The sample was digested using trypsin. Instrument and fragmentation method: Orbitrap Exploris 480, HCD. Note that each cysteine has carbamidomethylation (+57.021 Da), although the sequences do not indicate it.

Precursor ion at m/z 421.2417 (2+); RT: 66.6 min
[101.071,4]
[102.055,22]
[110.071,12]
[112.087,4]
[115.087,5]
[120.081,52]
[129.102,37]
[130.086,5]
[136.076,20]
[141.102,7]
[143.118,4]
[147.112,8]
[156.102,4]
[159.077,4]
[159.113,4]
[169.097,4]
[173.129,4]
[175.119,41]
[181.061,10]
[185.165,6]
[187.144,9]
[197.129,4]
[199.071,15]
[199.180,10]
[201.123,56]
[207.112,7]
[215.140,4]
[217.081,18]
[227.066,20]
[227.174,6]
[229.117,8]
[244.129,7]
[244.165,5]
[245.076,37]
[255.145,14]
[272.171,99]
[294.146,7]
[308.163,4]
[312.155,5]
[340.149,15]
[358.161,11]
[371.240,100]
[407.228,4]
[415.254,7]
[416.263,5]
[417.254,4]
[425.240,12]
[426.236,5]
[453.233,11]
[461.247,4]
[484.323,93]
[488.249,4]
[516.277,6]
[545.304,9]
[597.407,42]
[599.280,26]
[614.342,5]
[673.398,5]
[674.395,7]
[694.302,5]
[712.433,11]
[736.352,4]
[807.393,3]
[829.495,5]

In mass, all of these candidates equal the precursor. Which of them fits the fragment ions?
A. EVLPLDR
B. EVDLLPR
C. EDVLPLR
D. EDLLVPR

EDLLVPR, candidate D.

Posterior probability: 99%
Marked peaks: a1 102.055, R-NH3 immonium 112.087, y1 175.119, internal VP 197.129, internal LL-CO 199.180, internal DL-CO 201.123, a2 217.081, b2-H2O 227.066, internal LL 227.174, internal DL 229.117, b2 245.076, y2-NH3 255.145, y2 272.171, b3-H2O 340.149, b3 358.161, y3 371.240, b4-H2O 453.233, y4 484.323, y5 597.407, y6 712.433